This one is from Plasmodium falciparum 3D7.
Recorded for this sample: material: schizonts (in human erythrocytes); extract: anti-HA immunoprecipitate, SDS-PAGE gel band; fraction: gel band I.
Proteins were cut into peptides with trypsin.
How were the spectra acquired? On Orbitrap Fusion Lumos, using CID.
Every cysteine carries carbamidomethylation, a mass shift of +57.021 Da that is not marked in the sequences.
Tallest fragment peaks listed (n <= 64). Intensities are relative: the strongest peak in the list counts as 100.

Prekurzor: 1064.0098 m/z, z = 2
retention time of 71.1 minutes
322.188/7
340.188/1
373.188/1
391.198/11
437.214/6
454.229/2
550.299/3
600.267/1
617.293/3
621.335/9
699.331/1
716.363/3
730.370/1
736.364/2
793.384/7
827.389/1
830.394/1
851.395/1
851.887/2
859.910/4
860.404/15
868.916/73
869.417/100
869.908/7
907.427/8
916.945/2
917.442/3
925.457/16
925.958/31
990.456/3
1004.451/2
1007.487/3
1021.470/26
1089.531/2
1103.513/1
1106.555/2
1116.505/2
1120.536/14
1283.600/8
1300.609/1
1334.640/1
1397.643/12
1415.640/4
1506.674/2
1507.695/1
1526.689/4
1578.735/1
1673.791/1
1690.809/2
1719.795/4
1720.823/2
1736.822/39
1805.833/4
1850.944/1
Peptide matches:
1. NYIPLENYVNNGDALDFR (prob. 99%)
Modified residues: none
Calculated mass: 2126.0069 Da
Intensity explained: 94%
Precursor neutral mass: 2126.005 Da
Termini: one end was not made by the enzyme
Stretches of unproven order: N1-Y2, P4-L5, F17-R18
Peak assignments: 322.188 y2 | 340.188 int PLE | 373.188 b3-18 | 391.198 b3 | 437.214 y3 | 454.229 int PLEN | 550.299 y4 | 617.293 int PLENY | 621.335 y5 | 699.331 y12^2 | 716.363 int PLENYV | 730.370 b6 | 736.364 y6 | 793.384 y7 | 827.389 b7-17 | 859.910 y15-18^2 | 860.404 y15-17^2 | 868.916 y15^2 | 869.417 y15^2+i | 907.427 y8 | 916.945 y16-17^2 | 917.442 y16-17^2+i | 925.457 y16^2 | 925.958 y16^2+i | 990.456 b8-17 | 1004.451 y9-17 | 1007.487 b8 | 1021.470 y9 | 1089.531 b9-17 | 1103.513 y10-17 | 1106.555 b9 | 1120.536 y10 | 1283.600 y11 | 1334.640 b11 | 1397.643 y12 | 1506.674 b13 | 1526.689 y13 | 1673.791 b15-17 | 1690.809 b15 | 1719.795 y15-17 | 1736.822 y15 | 1805.833 b16